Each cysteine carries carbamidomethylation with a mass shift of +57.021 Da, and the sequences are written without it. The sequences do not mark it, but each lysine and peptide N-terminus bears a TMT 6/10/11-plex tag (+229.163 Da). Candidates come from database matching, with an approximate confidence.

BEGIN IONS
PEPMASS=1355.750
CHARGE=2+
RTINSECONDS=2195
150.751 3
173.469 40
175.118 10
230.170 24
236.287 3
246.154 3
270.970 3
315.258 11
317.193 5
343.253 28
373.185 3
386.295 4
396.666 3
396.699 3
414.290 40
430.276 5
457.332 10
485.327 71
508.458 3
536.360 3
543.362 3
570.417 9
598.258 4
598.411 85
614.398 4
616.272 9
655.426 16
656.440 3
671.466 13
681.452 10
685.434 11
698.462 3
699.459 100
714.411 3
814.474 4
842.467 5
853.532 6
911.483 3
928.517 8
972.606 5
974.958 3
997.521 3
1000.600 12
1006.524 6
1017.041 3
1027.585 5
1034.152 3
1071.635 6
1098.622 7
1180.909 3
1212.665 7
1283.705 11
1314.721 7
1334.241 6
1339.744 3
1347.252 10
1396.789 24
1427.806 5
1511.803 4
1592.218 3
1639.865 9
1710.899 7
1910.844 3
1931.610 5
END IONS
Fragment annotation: 175.118 is y(1) +R | 246.154 is y(2) +A | 317.193 is y(3) +A | 430.276 is y(4) +I | 543.362 is y(5) +L | 614.398 is y(6) +A | 685.434 is y(7) +A | 814.474 is y(8) +E | 928.517 is y(9) +N | 1027.585 is y(10) +V | 1098.622 is y(11) +A | 1212.665 is y(12) +N | 1283.705 is y(13) +A | 1396.789 is y(14) +I | 1511.803 is y(15) +D | 1639.865 is y(17) +GA | 1710.899 is y(18) +A | 1006.524 is y(21)(2+) +PGF | 343.253 is b(1) +L | 414.290 is b(2) +A | 485.327 is b(3) +A | 598.411 is b(4) +L | 699.459 is b(5) +T | 853.532 is b(7) +PG | 1000.600 is b(8) +F | 1071.635 is b(9) +A | 1314.721 is b(12) +GAD | 1427.806 is b(13) +I | 911.483 is y(9)-NH3 | 997.521 is y(21)-H2O(2+) | 681.452 is b(5)-H2O | 315.258 is a(1) | 386.295 is a(2) | 457.332 is a(3) | 570.417 is a(4) | 671.466 is a(5) | 972.606 is a(8) | 1347.252 is precursor-NH3(2+) | 373.185 is internal PGFA | 230.170 is whole tag
Potential peptides:
1. LAALTPGFAGADIANAVNEAALIAAR, 0.99
Chemical formula: C118[13C]4H201N32[15N]O36
Theoretical neutral mass: 2709.5017 Da
Intensity explained: 82%
Backbone bonds with an ion: 23 of 25
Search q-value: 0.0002
Organism: Chaetomium thermophilum

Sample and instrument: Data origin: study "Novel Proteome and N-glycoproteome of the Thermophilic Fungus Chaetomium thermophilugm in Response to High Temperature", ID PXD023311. The sample material stems from Thermochaetoides thermophila. Conditions of this sample: strain: CGMCC 3.17990; material: mycelium; medium: CCM medium; time: 3 days growth; temperature: 30, 50 and 55 °C mixed in one TMT set; fraction: 3. Proteolytic enzyme: trypsin. Measured on Q Exactive Plus (HCD).